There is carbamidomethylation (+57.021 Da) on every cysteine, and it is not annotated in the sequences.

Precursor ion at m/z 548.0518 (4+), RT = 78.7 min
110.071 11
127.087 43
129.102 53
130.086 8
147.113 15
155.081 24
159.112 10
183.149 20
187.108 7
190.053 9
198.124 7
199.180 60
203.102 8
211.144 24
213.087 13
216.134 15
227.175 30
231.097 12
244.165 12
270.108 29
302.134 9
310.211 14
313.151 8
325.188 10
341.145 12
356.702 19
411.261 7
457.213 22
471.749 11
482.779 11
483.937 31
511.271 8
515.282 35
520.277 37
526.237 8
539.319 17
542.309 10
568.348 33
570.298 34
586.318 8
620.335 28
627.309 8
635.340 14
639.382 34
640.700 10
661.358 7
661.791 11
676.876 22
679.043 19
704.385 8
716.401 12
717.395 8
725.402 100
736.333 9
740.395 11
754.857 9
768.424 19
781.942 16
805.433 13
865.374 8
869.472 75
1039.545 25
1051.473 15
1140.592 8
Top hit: GPDAASKLPLVTPHTQCRLK [99%]
Modified residues: only the fixed ones
Molecular formula: C95H161N29O28S
Calculated mass: 2188.1787 Da
Intensity explained: 54%
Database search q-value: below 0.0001
Source protein: 26S proteasome regulatory subunit 4 (PSMC1, P62191)
Order not fixed by the main ion series: G1-P2, A5-K7, Q16-L19
Annotation: y12++ = 725.402 | y1-H2O+ = 129.102 | a2+ = 127.087 | y8++ = 520.277 | y12+++ = 483.937 | b3+ = 270.108 | y10++ = 620.335 | y8+ = 1039.545 | LP internal = 211.144 | b2+ = 155.081 | y11++ = 676.876 | LP-CO internal = 183.149 | y18+++ = 679.043 | y13++ = 781.942 | SK internal = 216.134 | y1+ = 147.113 | PLV internal = 310.211 | y6+ = 805.433 | PD internal = 213.087 | b4+ = 341.145 | y12-H2O++ = 716.401 | y7++ = 471.749 | imm H = 110.071 | b8+ = 740.395 | y17+++ = 640.700 | a4+ = 313.151 | y9+ = 1140.592 | y5+ = 704.385 | y8-H2O++ = 511.271 | b7+ = 627.309 | y1-NH3+ = 130.086 | SK-H2O internal = 198.124 | PLVT internal = 411.261

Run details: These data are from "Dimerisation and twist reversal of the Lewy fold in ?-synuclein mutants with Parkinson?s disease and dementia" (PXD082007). Source species: Homo sapiens. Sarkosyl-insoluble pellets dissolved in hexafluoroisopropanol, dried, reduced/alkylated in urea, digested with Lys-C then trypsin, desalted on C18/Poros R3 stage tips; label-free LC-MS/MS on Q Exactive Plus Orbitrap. Recorded for this sample: material: brain; extract: sarkosyl-insoluble fraction; clinical group: Parkinson's disease; method: label-free LC-MS/MS, Q Exactive Plus. Peptides were produced with trypsin as the protease. Tandem mass spectra were obtained by HCD.